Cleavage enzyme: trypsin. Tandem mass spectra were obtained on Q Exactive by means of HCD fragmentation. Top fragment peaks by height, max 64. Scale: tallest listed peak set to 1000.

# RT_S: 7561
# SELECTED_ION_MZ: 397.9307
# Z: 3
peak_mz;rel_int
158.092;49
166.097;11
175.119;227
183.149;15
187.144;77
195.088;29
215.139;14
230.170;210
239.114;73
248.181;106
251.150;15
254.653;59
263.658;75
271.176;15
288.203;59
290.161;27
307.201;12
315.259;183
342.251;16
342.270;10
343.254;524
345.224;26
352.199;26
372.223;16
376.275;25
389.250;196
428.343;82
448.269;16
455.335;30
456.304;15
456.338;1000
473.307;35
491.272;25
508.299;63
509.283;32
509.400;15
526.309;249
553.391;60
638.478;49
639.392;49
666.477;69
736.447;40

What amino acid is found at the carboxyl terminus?
Arginine, i.e. R.

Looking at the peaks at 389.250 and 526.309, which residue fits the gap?
The peaks are 137.059 apart, matching histidine (H) with residue mass 137.059.

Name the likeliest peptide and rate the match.
1) [TMT6plex]-LLPIHTLR 0.99

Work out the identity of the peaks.
* 456.338 = b2+
* 343.254 = b1+
* 526.309 = y4+
* 175.119 = y1+
* 230.170 = intact tag
* 389.250 = y3+
* 315.259 = a1+
* 428.343 = a2+
* 187.144 = internal-TL-CO
* 263.658 = y4++
* 239.114 = internal-HT
* 666.477 = b4+
* 508.299 = y4-H2O+
* 553.391 = b3+
* 288.203 = y2+
* 254.653 = y4-H2O++
* 158.092 = y1-NH3+
* 639.392 = y5+
* 638.478 = a4+
* 736.447 = y6+
* 509.283 = y4-NH3+
* 352.199 = internal-IHT
* 372.223 = y3-NH3+
* 271.176 = y2-NH3+
* 251.150 = internal-IH
* 215.139 = internal-TL

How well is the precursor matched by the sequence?
Error in ppm: 0.0 (calculated m/z 397.9307).